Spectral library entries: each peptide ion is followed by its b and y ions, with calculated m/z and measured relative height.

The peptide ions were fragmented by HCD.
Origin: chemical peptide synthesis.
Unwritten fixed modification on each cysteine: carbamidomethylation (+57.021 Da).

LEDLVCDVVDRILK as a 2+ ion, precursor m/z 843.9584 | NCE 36
147.113	70	y1
243.134	240	b2
260.197	60	y2
358.161	999	b3
373.281	20	y3
471.245	120	b4
529.382	210	y4
559.305	40	y9++
570.313	20	b5
608.840	30	y10++
644.409	80	y5
665.382	30	y11++
722.895	30	y12++
743.477	130	y6
842.546	240	y7
845.371	20	b7
957.573	190	y8
1117.603	659	y9
1216.672	270	y10
1314.636	30	b11
1329.756	50	y11
1427.720	20	b12
1444.783	60	y12

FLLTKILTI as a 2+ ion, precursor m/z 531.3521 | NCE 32
132.102	270	y1
261.160	999	b2
346.234	20	y3
374.244	90	b3
401.276	30	y7++
459.318	20	y4
475.292	80	b4
587.413	210	y5
603.386	80	b5
688.460	559	y6
716.471	190	b6
801.544	779	y7
829.555	100	b7
914.628	80	y8
930.602	60	b8

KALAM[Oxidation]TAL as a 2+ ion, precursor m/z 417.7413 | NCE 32
132.102	999	y1
200.139	220	b2
203.139	190	y2
266.152	310	b5++
304.187	50	y3
313.223	170	b3
316.675	100	b6++
384.261	400	b4
531.296	280	b5
632.344	460	b6
703.381	140	b7

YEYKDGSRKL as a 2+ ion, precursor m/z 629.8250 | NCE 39
260.197	60	y2
293.113	529	b2
402.240	150	y7++
416.298	40	y3
483.772	130	y8++
503.330	40	y4
548.293	30	y9++
560.352	769	y5
675.378	999	y6
699.298	30	b5
803.473	450	y7
966.537	470	y8
1095.579	90	y9

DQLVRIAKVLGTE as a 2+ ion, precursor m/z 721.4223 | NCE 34
148.060	509	y1
244.093	999	b2
249.108	609	y2
306.130	210	y3
357.177	340	b3
363.219	20	b6++
398.737	30	b7++
419.214	220	y4
456.245	70	b4
462.785	70	b8++
512.319	529	b9++
518.282	60	y5
543.338	20	y10++
568.861	280	b10++
597.372	90	b11++
599.880	50	y11++
612.346	190	b5
646.377	90	y6
647.896	80	b12++
663.909	210	y12++
717.414	30	y7
725.430	130	b6
796.468	480	b7
830.498	20	y8
924.562	480	b8
986.599	50	y9
1023.631	340	b9
1085.668	50	y10
1136.715	130	b10
1193.736	60	b11
1198.752	40	y11